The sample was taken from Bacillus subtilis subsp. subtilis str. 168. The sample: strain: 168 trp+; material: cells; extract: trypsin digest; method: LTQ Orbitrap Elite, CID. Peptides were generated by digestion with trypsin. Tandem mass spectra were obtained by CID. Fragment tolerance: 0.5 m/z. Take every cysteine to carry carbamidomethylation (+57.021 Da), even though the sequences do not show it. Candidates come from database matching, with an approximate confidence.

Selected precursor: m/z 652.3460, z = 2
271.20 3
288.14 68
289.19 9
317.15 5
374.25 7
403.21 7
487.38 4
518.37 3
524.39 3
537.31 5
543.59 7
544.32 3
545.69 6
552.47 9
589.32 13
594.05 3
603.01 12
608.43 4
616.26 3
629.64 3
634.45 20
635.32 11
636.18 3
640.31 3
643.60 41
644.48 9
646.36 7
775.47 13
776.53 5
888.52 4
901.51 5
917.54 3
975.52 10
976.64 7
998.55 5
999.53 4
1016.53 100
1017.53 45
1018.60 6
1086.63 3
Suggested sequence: VTQSLEKDDIR (prob. 0.99)
Elemental formula: C54H94N16O21; Matched intensity: 73%; Cleavages seen: 9 of 10; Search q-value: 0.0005; Species: Bacillus subtilis; Precursor neutral mass: 1302.677 Da
Marked peaks: y2 at 288.14 | y3 at 403.21 | y4 at 518.37 | y5 at 646.36 | y6 at 775.47 | y7 at 888.52 | y8 at 975.52 | y9(2+) at 552.47 | y10(2+) at 603.01 | b8 at 901.51 | b9 at 1016.53 | y2-NH3 at 271.20 | y9-NH3 at 1086.63 | b6-H2O at 640.31 | b9-H2O at 998.55 | precursor-H2O(2+) at 643.60 | y6 isotope at 776.53 | y8 isotope at 976.64 | b9 isotope at 1017.53